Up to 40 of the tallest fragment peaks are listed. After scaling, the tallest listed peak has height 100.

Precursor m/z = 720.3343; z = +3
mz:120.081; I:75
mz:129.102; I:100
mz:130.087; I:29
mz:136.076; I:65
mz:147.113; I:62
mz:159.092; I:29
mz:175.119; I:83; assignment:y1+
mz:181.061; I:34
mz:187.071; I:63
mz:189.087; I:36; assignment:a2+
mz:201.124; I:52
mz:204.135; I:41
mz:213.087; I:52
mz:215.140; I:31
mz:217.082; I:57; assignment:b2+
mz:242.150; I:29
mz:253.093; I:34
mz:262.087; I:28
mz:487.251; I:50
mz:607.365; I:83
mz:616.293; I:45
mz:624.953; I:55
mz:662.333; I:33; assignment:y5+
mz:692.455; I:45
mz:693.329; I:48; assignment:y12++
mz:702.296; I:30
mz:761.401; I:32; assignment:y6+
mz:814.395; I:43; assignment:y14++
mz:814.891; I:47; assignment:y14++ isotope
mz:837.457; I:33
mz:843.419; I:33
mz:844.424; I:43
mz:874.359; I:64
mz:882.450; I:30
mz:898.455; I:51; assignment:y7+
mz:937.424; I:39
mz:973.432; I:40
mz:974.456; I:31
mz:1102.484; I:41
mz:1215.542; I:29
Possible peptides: {"SEDSILEN[Deamidated]GTDVHVMDLQR": "80%", "anything else": "20%"}
Neutral mass: 2157.981 Da

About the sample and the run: Experimental condition: strain: H9c2. Digested with trypsin. Method used for fragmentation: HCD.